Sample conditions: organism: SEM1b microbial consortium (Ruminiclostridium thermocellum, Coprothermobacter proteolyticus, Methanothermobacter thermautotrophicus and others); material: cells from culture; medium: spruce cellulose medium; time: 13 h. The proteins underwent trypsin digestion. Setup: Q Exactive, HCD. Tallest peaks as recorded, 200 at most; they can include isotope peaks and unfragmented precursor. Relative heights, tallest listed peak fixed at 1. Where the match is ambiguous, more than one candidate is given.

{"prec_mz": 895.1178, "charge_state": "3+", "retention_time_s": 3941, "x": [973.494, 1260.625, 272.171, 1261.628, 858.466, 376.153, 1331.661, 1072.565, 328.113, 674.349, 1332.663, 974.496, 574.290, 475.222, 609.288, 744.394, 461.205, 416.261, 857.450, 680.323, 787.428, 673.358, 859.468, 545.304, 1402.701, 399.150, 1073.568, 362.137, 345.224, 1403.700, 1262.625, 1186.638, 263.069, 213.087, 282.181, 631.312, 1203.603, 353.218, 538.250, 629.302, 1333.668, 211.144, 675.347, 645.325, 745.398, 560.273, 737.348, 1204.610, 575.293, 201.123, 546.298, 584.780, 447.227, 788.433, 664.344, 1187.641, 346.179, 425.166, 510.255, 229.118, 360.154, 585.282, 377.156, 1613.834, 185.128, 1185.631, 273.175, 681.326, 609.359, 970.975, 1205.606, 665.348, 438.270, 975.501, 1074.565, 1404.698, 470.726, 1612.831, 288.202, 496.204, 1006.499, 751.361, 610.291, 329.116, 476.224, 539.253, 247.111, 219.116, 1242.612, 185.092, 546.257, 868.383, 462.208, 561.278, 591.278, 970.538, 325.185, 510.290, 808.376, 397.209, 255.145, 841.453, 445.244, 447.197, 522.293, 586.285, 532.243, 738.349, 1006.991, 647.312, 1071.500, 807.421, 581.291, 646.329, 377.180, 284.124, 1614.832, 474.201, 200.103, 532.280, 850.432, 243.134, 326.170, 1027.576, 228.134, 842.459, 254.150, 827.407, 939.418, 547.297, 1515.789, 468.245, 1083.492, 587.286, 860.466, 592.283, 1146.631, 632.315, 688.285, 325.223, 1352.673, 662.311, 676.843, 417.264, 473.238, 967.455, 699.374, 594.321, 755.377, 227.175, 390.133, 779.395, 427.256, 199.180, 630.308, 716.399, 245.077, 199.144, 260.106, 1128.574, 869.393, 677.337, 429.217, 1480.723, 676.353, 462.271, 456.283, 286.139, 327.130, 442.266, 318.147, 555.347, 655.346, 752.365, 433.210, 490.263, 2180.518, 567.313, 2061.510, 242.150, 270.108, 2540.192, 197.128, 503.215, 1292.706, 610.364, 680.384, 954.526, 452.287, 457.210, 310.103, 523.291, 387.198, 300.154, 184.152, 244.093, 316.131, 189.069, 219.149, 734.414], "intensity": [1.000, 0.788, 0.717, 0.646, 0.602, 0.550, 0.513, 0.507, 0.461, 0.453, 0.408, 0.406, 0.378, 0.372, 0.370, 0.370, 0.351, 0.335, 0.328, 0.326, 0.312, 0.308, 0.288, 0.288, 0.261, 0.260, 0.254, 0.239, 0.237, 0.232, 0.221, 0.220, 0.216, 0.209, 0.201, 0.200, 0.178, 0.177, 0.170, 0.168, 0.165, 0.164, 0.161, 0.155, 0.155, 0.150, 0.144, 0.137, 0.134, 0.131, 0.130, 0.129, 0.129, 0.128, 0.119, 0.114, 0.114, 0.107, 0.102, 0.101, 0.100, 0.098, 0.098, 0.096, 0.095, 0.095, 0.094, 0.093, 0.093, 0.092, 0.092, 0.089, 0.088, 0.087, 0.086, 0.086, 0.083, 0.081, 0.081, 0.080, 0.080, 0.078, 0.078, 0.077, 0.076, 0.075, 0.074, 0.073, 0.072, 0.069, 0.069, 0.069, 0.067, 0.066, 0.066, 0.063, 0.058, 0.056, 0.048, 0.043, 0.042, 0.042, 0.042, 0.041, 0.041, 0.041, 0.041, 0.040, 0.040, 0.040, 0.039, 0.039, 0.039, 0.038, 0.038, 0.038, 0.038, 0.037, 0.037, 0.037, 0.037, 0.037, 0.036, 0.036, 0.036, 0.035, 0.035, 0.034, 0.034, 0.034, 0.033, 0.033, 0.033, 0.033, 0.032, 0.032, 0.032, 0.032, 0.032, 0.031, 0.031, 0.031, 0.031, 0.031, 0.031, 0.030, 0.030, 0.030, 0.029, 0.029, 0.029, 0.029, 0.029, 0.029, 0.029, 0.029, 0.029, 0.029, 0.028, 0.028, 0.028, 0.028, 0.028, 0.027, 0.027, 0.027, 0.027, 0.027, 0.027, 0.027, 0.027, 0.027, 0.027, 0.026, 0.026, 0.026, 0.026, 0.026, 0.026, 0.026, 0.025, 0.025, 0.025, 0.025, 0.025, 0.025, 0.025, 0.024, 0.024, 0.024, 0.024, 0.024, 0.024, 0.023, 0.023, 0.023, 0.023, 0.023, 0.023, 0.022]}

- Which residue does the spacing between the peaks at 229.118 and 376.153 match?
  Gap: 147.035 | Match: methionine (M) with oxidation | Residue mass: 147.035

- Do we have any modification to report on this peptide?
  Yes, the peptide bears oxidation on M3.

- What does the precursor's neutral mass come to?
  (m/z − 1.00728) × 3 = 2682.332 Da.

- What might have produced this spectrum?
  1. IDM[+15.9949]VVVAPDDPLAAGMVDALEEAGIR: secure, 99%

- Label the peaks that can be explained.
  973.494 y_9; 1260.625 y_12; 1261.628 y_12 M+1; 858.466 y_8; 376.153 b_3; 1331.661 y_13; 1072.565 y_10; 328.113 internal PDD; 674.349 y_6; 1332.663 y_13 M+1; 974.496 y_9 M+1; 574.290 b_5; 475.222 b_4; 609.288 internal PDDPLA; 744.394 b_7; 461.205 internal DM[+15.9949]VV; 416.261 y_4; 787.428 y_7; 673.358 b_6; 859.468 y_8 M+1; 545.304 y_5; 1402.701 y_14; 399.150 internal APDD; 1073.568 y_10 M+1; 362.137 internal DM[+15.9949]V; 345.224 y_3; 1403.700 y_14 M+1; 1262.625 y_12 M+2; 263.069 internal DM[+15.9949]; 213.087 internal PD; 282.181 internal PLA; 1203.603 y_11; 353.218 internal PLAA; 538.250 internal PDDPL; 1333.668 y_13 M+2; 211.144 internal PL; 675.347 y_6 M+1; 745.398 b_7 M+1; 1204.610 y_11 M+1; 575.293 b_5 M+1; 201.123 a_2; 546.298 a_5; 447.227 a_4; 788.433 y_7 M+1; 346.179 internal M[+15.9949]VV; 425.166 internal PDDP; 229.118 b_2; 377.156 b_3 M+1; 1613.834 y_16 M+1; 185.128 internal LA; 609.359 b_6-CH4SO; 1205.606 y_11 M+2; 975.501 y_9 M+2; 1074.565 y_10 M+2; 1404.698 y_14 M+2; 1612.831 y_16; 288.202 y_2; 610.291 internal PDDPLA M+1; 329.116 internal PDD M+1; 476.224 b_4 M+1; 539.253 internal PDDPL M+1; 247.111 internal M[+15.9949]V; 219.116 internal M[+15.9949]V-CO; 1242.612 y_12-H2O; 185.092 internal PD-CO; 462.208 internal DM[+15.9949]VV M+1; 510.290 b_5-CH4SO; 397.209 internal DPLA; 841.453 b_8; 1071.500 b_10; 284.124 internal APD; 1614.832 y_16 M+2; 200.103 internal AAG; 243.134 internal LE; 326.170 internal DPL; 842.459 b_8 M+1; 547.297 a_5 M+1; 1515.789 y_15; 860.466 y_8 M+2; 1352.673 b_13; 417.264 y_4 M+1; 716.399 a_7; 199.144 internal VV; 260.106 internal AGM; 1480.723 b_15; 676.353 y_6 M+2; 286.139 internal VDA; 655.346 b_6-H2O; 242.150 internal AGI; 610.364 b_6-CH4SO M+1; 457.210 b_4-H2O; 300.154 internal DAL; 189.069 internal GM

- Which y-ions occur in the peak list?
  y2, y3, y4, y5, y6, y7, y8, y9, y10, y11, y12, y13, y14, y15 and y16.